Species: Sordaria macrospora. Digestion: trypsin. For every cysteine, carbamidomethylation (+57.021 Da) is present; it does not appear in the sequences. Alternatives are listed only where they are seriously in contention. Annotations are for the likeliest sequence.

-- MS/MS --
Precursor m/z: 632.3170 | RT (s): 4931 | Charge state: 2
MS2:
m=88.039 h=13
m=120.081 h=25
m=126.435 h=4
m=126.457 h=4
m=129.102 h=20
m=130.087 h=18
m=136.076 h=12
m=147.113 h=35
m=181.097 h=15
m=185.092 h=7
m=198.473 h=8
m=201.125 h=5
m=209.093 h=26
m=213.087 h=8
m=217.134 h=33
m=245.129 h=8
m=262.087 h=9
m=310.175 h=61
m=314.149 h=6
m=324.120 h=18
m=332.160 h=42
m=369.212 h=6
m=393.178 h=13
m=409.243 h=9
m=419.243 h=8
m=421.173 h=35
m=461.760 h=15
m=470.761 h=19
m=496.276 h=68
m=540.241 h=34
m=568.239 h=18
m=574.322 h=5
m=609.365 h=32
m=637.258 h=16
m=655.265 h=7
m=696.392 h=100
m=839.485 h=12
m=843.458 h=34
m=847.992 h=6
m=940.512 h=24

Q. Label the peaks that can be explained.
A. y_1 +K (147.113), y_2 +Y (310.175), y_3 +V (409.243), y_4 +S (496.276), y_5 +I (609.365), y_6 +S (696.392), y_7 +F (843.458), y_8 +P (940.512), y_8²⁺ (470.761), b_2 +(pyro)-QP (209.093), b_3 +D (324.120), b_4 +P (421.173), b_5 +F (568.239), b_6 +S (655.265), y_1-H2O (129.102), y_1-NH3 (130.087), y_8-H2O²⁺ (461.760), b_6-H2O (637.258), a_2 (181.097), a_4 (393.178), a_5 (540.241), int. PD-CO (185.092), int. SI (201.125), int. PD (213.087), int. PF-CO (217.134), int. PF (245.129), int. PFS-H2O (314.149), int. PFS (332.160), imm D (88.039), imm F (120.081), imm Y (136.076)

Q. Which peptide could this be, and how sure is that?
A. (pyro)-QPDPFSISVYK
How sure: firm, 99%

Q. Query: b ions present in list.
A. b2, b3, b4, b5 and b6.

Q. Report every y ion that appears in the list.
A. y1, y2, y3, y4, y5, y6, y7 and y8.

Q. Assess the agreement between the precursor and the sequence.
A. We calculate m/z 632.3164, so the error is +0.9 ppm.

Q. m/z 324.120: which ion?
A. Ion b_3 is the peak at m/z 324.120: the first 3 residues (QPD), charge 1+.